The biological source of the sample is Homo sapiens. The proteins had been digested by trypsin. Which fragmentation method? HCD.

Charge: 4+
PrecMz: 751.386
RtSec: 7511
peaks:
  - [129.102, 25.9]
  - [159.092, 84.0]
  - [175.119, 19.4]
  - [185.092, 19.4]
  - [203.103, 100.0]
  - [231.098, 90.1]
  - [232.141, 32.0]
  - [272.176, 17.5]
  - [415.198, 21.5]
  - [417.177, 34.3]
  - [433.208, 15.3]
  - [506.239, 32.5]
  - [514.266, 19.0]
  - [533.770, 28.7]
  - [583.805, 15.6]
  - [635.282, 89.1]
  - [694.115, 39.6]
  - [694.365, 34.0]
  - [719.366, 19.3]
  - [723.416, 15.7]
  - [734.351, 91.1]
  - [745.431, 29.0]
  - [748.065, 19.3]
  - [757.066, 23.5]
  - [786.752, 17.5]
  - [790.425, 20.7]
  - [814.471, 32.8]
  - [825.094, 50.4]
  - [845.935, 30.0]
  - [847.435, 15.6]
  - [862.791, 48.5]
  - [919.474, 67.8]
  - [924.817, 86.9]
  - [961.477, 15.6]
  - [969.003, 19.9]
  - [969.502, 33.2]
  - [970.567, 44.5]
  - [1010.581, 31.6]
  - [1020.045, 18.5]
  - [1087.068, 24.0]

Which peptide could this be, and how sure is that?
TEWLDGKHVVFGKVKEGMNIVEAMER
How sure: secure, 99%

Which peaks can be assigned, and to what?
159.092 Imm-W; 175.119 y1; 203.103 a2; 231.098 b2; 415.198 internal WLD; 417.177 b3; 506.239 y4; 533.770 b9²⁺; 635.282 y5; 719.366 b19³⁺; 734.351 y6; 757.066 b20³⁺; 786.752 y21³⁺; 790.425 b14-NH3²⁺; 825.094 y22³⁺; 845.935 y15²⁺; 847.435 y7; 862.791 y23³⁺; 919.474 y16²⁺; 924.817 y24³⁺; 961.477 y8; 969.003 y17²⁺; 969.502 y17²⁺+i; 1087.068 y19²⁺